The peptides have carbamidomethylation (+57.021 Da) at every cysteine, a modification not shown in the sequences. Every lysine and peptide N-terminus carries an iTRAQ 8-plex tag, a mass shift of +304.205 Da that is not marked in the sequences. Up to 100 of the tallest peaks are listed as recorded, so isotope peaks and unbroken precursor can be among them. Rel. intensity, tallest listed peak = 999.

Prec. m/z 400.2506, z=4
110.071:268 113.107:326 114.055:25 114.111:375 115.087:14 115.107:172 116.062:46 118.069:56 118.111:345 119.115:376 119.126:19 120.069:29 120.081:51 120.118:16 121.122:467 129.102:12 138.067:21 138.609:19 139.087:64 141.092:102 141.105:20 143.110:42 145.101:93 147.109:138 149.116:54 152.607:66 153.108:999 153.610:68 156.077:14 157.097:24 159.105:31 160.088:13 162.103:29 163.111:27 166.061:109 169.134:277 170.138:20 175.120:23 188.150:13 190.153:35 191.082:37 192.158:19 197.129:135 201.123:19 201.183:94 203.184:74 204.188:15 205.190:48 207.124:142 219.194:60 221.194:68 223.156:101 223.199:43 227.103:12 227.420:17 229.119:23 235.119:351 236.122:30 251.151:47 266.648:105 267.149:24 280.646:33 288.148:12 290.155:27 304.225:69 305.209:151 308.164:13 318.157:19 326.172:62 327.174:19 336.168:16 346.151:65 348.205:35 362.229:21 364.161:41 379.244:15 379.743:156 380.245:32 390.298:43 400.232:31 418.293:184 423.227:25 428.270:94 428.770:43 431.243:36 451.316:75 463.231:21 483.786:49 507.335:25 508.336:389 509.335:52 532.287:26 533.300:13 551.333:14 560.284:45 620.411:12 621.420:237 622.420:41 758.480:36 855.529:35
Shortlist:
  LPVEPHIGK: 90%
  LPVEPHLGK: 10%
Error: -5.0 ppm | Measured neutral mass: 1596.973 Da | Residues the ladder does not order: P2-E4
Fragment assignments (top candidate): immonium H at 110.071, reporter at 113.107, reporter at 114.111, reporter at 115.107, reporter at 118.111, reporter at 119.115, reporter at 120.118, reporter at 121.122, intact tag at 305.209, internal PVE at 326.172, internal PVE iso1 at 327.174, internal EPH-H2O at 346.151, internal EPH at 364.161, y4^2+ at 379.743, y4^2+ iso1 at 380.245, a1 at 390.298, b1 at 418.293, y5^2+ at 428.270, y5^2+ iso1 at 428.770, y1 at 451.316, y6-H2O^2+ at 483.786, y2 at 508.336, y2 iso1 at 509.335, y3 at 621.420, y3 iso1 at 622.420, y4 at 758.480, y5 at 855.529

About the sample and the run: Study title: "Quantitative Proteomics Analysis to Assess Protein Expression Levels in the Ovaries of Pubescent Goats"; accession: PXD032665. Sample species: Capra hircus. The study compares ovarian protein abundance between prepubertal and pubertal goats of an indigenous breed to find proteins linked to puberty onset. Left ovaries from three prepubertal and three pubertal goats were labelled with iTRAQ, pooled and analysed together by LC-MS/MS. Recorded for this sample: strain: Anhui white goat; material: ovary; itraq mix: prepubertal and pubertal ovaries. Proteins were cut into peptides with trypsin. Source instrument: Q Exactive HF.